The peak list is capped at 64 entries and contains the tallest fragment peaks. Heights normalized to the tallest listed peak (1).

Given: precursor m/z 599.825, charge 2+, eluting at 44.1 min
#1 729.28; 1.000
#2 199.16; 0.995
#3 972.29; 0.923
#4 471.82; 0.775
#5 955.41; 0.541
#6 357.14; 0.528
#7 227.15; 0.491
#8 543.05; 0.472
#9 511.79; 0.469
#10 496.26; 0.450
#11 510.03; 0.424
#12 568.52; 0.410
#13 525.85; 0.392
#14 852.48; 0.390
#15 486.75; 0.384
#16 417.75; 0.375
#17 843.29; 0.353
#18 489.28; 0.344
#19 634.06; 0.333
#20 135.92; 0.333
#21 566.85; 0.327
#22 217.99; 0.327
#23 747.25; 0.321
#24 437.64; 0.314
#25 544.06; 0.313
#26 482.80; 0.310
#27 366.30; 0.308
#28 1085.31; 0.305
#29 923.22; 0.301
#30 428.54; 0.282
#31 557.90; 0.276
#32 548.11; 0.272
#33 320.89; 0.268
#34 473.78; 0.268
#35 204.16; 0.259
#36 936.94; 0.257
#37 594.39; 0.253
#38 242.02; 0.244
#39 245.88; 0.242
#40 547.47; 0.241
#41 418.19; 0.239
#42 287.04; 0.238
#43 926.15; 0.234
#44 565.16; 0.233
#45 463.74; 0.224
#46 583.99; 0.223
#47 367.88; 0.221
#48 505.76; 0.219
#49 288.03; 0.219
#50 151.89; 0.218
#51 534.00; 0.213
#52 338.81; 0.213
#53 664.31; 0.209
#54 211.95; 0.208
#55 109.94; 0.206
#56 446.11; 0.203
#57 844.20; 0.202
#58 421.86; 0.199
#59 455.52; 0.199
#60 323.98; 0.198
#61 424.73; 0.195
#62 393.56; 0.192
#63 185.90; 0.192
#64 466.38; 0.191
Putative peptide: IIENPNGVASGK (99%)
Modifications: none
Formula: C51H87N15O18
Intensity explained: 25%
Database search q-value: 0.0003
Protein match: Bifunctional UDP-4-keto-pentose/UDP-xylose synthase (H16_B1642, Q0K0P7)
Residues: 236-247
Taxon: Cupriavidus necator
Marked peaks: 729.28 (y8) | 199.16 (a2) | 972.29 (y10) | 227.15 (b2) | 486.75 (y10^2+) | 843.29 (y9) | 1085.31 (y11) | 204.16 (y2) | 664.31 (b6-NH3) | 844.20 (y9 M+1) | 185.90 (y2-H2O)

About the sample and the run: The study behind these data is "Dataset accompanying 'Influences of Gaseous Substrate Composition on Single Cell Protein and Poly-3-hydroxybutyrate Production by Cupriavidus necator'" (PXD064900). Derived from Cupriavidus necator H16. Conditions of this sample: strain: H16 (ATCC 17699); material: cell pellet; medium: defined minimal medium DSM 55 modified. Protein digestion was performed with trypsin. MS/MS acquired on Orbitrap Fusion Lumos. MS2 resolution: low (0.5 m/z tolerance).